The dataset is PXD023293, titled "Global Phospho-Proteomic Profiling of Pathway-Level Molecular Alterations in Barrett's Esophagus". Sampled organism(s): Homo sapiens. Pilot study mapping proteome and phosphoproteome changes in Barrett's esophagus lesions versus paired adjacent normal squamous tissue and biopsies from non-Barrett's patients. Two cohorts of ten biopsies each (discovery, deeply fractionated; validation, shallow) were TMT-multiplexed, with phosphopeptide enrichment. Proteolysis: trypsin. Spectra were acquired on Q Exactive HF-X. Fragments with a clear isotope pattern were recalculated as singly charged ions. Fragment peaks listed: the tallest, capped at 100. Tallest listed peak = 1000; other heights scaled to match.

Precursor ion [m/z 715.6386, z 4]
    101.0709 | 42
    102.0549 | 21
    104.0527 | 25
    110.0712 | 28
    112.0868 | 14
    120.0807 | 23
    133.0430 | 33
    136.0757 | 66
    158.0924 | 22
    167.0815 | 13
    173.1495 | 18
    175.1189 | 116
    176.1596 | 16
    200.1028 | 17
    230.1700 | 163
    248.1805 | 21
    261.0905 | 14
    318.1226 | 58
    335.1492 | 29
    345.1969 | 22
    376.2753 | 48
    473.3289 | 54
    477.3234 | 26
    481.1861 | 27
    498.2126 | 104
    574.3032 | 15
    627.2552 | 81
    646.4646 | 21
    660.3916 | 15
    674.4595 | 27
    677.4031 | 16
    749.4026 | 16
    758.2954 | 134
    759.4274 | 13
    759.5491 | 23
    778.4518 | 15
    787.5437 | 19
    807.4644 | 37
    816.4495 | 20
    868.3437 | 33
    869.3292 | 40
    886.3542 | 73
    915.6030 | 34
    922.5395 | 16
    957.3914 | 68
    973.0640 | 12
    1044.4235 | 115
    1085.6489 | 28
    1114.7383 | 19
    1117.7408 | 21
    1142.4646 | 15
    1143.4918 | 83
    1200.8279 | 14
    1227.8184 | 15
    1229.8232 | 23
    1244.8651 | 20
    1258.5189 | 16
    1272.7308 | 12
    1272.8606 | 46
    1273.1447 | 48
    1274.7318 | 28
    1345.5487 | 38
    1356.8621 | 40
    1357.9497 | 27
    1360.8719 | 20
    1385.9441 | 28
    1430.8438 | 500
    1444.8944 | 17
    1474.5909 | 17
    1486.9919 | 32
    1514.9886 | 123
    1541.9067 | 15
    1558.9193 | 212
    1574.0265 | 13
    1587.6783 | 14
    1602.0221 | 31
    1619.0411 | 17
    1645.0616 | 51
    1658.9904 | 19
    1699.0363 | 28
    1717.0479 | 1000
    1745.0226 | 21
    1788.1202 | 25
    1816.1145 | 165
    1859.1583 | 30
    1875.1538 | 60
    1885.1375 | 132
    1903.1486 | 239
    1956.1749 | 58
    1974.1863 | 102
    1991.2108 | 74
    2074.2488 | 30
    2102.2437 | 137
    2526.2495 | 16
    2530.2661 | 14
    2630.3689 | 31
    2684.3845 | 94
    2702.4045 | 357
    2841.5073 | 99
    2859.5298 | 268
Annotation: y1 +R at 175.12; y2 +C(+57.02) at 335.15; y3 +Y at 498.21; y4 +E at 627.26; y5 +M at 758.30; y6 +Q at 886.35; y7 +A at 957.39; y8 +S at 1044.42; y9 +V at 1143.49; y10 +D at 1258.52; y11 +S at 1345.55; y12 +E at 1474.59; y13 +L at 1587.68; b2 +(+229.16)-SK(+229.16) at 674.46; b3 +I at 787.54; b4 +Q at 915.60; b5 +K(+229.16) at 1272.86; b6 +L at 1385.94; b7 +E at 1514.99; b8 +S at 1602.02; b9 +D at 1717.05; b10 +V at 1816.11; b11 +S at 1903.15; b12 +A at 1974.19; b13 +Q at 2102.24; y1-NH3 at 158.09; y2-NH3 at 318.12; y3-NH3 at 481.19; y6-H2O at 868.34; y6-NH3 at 869.33; b9-H2O at 1699.04; b11-H2O at 1885.14; b12-H2O at 1956.17; a2 at 646.46; a3 at 759.55; a5 at 1244.87; a6 at 1357.95; a7 at 1486.99; a8 at 1574.03; a10 at 1788.12; a11 at 1875.15; a13 at 2074.25; parent at 2859.53; int. AQ at 200.10; int. ME at 261.09; imm(Q) at 101.07; imm(E) at 102.05; imm(M) at 104.05; imm(R-NH3) at 112.09; imm(C(cam)) at 133.04; imm(Y) at 136.08; whole tag at 230.17
Candidates, best first:
1. (+229.16)-SK(+229.16)IQK(+229.16)LESDVSAQMEYC(+57.02)R	0.99
Molecular formula: C114[13C]12H210N29[15N]3O38S2; Precursor error: +0.5 ppm; Bond coverage: 16 of 17; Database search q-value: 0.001; Taxon: Homo sapiens; Neutral mass: 2858.525 Da